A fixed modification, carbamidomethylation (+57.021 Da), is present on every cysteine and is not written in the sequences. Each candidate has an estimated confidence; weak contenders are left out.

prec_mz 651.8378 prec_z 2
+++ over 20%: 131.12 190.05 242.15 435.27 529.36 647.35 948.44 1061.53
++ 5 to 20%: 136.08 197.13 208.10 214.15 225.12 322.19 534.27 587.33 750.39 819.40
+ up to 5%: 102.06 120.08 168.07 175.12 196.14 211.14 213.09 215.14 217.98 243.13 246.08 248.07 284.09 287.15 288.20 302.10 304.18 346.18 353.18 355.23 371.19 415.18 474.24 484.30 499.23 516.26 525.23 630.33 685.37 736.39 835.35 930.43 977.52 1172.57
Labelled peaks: 288.20 -> y2; 435.27 -> y3; 647.35 -> y5; 819.40 -> y7; 948.44 -> y8; 1061.53 -> y9; 242.15 -> b2; 355.23 -> b3; 630.33 -> y5-17; 930.43 -> y8-18; 1172.57 -> y10-17; 225.12 -> b2-17; 214.15 -> a2; 213.09 -> int DP; 215.14 -> int IE-28; 243.13 -> int IE; 284.09 -> int EGD-18; 302.10 -> int EGD; 304.18 -> int FR; 353.18 -> int QIE-18; 371.19 -> int QIE; 415.18 -> int IEGD; 516.26 -> int PDFR; 102.06 -> imm. E; 120.08 -> imm. F
Best hit: IQIEGDPDFRL, probability 0.99
Error: -0.4 ppm
Matched intensity: 67%
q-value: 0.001
From protein: Periostin (Postn, Q62009)
Protein's organism: Mus musculus
Cleavage: one end was not made by the enzyme

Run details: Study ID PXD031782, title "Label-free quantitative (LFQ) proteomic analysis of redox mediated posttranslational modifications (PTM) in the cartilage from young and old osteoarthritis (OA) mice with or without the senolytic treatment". Biological source: Mus musculus. Protein cleavage by trypsin. The instrument in this experiment was Q Exactive HF.